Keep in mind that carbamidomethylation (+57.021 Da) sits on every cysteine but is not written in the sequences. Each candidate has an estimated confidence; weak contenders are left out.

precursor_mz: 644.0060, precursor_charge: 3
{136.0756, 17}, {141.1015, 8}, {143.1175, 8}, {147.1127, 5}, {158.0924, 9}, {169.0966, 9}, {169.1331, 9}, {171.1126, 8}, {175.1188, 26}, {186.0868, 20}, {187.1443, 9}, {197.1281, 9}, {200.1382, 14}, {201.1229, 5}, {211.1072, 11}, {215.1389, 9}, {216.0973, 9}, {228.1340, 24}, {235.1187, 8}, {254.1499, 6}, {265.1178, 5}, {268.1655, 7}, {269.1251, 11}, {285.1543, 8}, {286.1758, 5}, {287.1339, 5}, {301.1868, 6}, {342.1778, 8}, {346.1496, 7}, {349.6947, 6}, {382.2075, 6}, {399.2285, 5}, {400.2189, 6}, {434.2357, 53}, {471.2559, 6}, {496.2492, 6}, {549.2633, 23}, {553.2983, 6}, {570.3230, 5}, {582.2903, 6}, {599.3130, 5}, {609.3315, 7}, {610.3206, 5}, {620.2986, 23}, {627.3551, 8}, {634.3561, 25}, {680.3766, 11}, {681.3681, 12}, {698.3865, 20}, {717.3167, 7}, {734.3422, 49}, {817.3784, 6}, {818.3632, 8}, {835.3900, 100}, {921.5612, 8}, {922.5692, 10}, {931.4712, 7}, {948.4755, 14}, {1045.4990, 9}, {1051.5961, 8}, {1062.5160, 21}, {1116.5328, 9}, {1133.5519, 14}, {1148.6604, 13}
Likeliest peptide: VQNATLAVANITNADSATR (99%)
PTMs: none | Chemical formula: C79H136N26O30 | Mass error: +2.4 ppm | Intensity explained: 73% | Cleavages seen: 12 of 18 | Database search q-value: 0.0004 | Observed mass: 1928.996 Da | Residues whose order the peaks leave open: V1-Q2, A4-A7, S16-T18
Fragment assignments: internal AV-CO at 143.1175, y1-NH3 at 158.0924, internal AV at 171.1126, y1 at 175.1188, internal NA at 186.0868, internal TL-CO at 187.1443, internal TL-H2O at 197.1281, a2 at 200.1382, b2-NH3 at 211.1072, internal TL at 215.1389, internal TN at 216.0973, b2 at 228.1340, internal ATL-H2O at 268.1655, internal NAT-H2O at 269.1251, internal VAN at 285.1543, internal ATL at 286.1758, internal NAT at 287.1339, b3 at 342.1778, internal NATL at 400.2189, y4 at 434.2357, b5-H2O at 496.2492, y5 at 549.2633, b6-H2O at 609.3315, b6-NH3 at 610.3206, y6 at 620.2986, b7-H2O at 680.3766, b7 at 698.3865, y7-NH3 at 717.3167, y7 at 734.3422, y8-H2O at 817.3784, y8-NH3 at 818.3632, y8 at 835.3900, y9 at 948.4755, y10-NH3 at 1045.4990, y10 at 1062.5160, y11-NH3 at 1116.5328, y11 at 1133.5519

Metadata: enzyme=trypsin. Instrument and fragmentation method: Q Exactive HF, HCD.